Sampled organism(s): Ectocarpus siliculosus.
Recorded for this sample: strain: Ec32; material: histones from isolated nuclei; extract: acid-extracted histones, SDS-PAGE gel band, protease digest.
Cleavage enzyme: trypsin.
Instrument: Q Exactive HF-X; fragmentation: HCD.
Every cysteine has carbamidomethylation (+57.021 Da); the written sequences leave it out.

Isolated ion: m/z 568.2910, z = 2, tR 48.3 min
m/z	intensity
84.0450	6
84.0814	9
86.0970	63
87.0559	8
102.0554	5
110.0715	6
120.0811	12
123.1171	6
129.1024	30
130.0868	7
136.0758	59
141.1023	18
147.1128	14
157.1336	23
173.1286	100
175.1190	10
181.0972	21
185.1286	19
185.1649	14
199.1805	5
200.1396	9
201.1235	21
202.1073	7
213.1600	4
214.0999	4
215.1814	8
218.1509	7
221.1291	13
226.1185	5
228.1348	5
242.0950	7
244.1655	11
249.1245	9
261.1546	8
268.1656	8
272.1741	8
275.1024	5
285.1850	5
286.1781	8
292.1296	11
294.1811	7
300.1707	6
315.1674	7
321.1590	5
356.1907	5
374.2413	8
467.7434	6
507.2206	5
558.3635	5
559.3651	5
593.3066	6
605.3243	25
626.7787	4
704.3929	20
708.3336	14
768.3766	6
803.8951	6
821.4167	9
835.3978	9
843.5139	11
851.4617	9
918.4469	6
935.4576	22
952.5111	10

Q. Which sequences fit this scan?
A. SINLDNNAFK (prob. 99%)

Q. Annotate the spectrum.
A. y1 (147.1128) | y2 (294.1811) | y5 (593.3066) | y6 (708.3336) | y7 (821.4167) | y8 (935.4576) | b2 (201.1235) | b3 (315.1674) | y1-H2O (129.1024) | y1-NH3 (130.0868) | a2 (173.1286) | immonium K-NH3 (84.0814) | immonium L/I (86.0970) | immonium N (87.0559) | immonium F (120.0811)
Another precursor seems to contribute: ALTFVGSSGVAK (2+), giving b2 (185.1286) | y2 (218.1509) | b3 (286.1781) | y4 (374.2413) | y7 (605.3243) | y8 (704.3929) | y9 (851.4617) | y10 (952.5111)